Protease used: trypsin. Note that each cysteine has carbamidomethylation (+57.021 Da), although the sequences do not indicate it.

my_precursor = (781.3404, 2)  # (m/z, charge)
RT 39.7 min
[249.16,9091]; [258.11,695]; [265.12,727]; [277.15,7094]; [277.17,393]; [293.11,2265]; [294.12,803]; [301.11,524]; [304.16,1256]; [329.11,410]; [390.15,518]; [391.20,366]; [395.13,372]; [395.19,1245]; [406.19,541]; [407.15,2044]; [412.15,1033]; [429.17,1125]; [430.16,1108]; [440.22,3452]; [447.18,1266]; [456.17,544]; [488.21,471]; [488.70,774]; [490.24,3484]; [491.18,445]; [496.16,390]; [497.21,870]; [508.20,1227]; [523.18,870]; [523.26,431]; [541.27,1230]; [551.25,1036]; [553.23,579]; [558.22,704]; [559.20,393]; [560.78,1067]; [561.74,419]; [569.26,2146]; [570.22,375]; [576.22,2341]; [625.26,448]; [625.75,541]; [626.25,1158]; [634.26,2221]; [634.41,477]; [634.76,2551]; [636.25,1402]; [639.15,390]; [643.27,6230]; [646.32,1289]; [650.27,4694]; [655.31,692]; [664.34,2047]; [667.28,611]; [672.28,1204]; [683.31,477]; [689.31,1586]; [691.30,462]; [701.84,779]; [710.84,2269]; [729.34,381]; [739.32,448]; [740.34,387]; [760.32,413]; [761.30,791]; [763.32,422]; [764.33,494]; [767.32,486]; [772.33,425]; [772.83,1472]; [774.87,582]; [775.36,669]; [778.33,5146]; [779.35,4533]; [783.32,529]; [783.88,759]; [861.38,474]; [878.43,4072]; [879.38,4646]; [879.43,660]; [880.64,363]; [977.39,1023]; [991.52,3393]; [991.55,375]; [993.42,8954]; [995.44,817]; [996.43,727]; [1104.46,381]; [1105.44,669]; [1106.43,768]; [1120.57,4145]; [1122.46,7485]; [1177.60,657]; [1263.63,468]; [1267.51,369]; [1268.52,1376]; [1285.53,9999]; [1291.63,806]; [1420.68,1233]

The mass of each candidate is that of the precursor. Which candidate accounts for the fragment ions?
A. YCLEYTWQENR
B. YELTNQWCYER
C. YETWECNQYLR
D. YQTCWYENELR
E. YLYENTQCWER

Candidate E. The number of matched b and y ions is 0 for A, 3 for B, 1 for C, 0 for D and 15 for E.

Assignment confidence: firm
Ions assigned: 249.16 is a2, 265.12 is internal YE-CO, 277.15 is b2, 293.11 is internal YE, 304.16 is y2, 407.15 is internal YEN, 440.22 is b3, 488.21 is y7-H2O 2+, 488.70 is y7-NH3 2+, 490.24 is y3, 497.21 is y7 2+, 508.20 is internal YENT, 541.27 is a4, 551.25 is b4-H2O, 553.23 is y8-NH3 2+, 561.74 is y8 2+, 569.26 is b4, 576.22 is internal TQCW, 634.26 is y9-H2O 2+, 634.76 is y9-NH3 2+, 643.27 is y9 2+, 650.27 is y4, 655.31 is a5, 683.31 is b5, 691.30 is y10-NH3 2+, 760.32 is y5-H2O, 761.30 is y5-NH3, 767.32 is b6-NH3, 772.33 is prec-H2O 2+, 772.83 is prec-NH3 2+, 778.33 is y5, 861.38 is y6-H2O, 879.38 is y6, 993.42 is y7, 1104.46 is y8-H2O, 1105.44 is y8-NH3, 1122.46 is y8, 1267.51 is y9-H2O, 1285.53 is y9